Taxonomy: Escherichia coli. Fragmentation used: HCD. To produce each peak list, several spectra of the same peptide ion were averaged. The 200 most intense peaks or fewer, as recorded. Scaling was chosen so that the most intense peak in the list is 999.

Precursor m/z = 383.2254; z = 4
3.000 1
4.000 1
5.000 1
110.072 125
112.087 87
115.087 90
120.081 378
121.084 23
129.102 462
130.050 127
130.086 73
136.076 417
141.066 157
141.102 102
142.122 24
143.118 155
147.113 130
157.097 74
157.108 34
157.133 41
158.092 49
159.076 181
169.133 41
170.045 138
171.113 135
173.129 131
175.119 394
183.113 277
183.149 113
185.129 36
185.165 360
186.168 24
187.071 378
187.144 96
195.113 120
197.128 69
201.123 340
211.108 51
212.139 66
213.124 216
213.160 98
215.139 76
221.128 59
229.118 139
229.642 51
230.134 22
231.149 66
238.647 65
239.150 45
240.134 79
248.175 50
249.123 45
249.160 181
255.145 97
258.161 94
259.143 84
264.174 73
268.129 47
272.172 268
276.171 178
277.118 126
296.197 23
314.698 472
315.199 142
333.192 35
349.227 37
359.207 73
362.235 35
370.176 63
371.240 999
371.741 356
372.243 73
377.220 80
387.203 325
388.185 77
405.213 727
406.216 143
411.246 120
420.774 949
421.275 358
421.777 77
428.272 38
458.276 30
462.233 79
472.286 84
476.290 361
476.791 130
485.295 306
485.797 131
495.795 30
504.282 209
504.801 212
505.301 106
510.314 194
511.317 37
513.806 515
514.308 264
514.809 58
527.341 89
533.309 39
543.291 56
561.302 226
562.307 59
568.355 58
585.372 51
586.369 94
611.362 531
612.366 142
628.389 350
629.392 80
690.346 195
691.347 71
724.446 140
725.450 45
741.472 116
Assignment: KFEVGEVITVRPR
Confidence: 99%
Alternatives: none
Organism: Escherichia coli
Marked peaks:
371.240,y6 2+
420.774,y7 2+
405.213,b3
611.362,y5-NH3
513.806,y9 2+
314.698,y5 2+
129.102,int(VG-CO)
175.119,y1
120.081,immonium F
187.071,int(GE)
476.290,y8-H2O 2+
185.165,int(VI-CO)
421.275,y7 2+ isotope
371.741,y6 2+ isotope
628.389,y5
201.123,int(TV)
387.203,b3-H2O
485.295,y8 2+
183.113,int(TV-H2O)
272.172,y2
514.308,y9 2+ isotope
561.302,b5
504.801,y9-H2O 2+
504.282,b4
690.346,b6
510.314,y4-NH3
159.076,int(GE-CO)
276.171,b2
406.216,b3 isotope
315.199,y5 2+ isotope
612.366,y5-NH3 isotope
724.446,y6-NH3
229.118,int(EV)
173.129,int(TV-CO)
485.797,y8 2+ isotope
476.791,y8-H2O 2+ isotope
277.118,int(FE)
411.246,y3-NH3
741.472,y6
505.301,y9-H2O 2+ isotope
213.160,int(VI)
255.145,y2-NH3
187.144,int(IT-CO)
258.161,b2-H2O
527.341,y4
112.087,immonium R-NH3
259.143,b2-NH3
377.220,a3
629.392,y5 isotope
421.777,y7 2+ 2nd isotope
388.185,b3-NH3
215.139,int(IT)
157.097,int(VG)
372.243,y6 2+ 2nd isotope
264.174,y4 2+
691.347,b6 isotope
197.128,int(IT-H2O)
562.307,b5 isotope
514.809,y9 2+ 2nd isotope
543.291,b5-H2O
211.108,int(EV-H2O)
248.175,a2
158.092,y1-NH3
725.450,y6-NH3 isotope
249.123,int(FE-CO)
533.309,a5
428.272,y3
511.317,y4-NH3 isotope
362.235,y6-H2O 2+
157.108,y1-H2O
186.168,int(VI-CO) isotope
121.084,immonium F isotope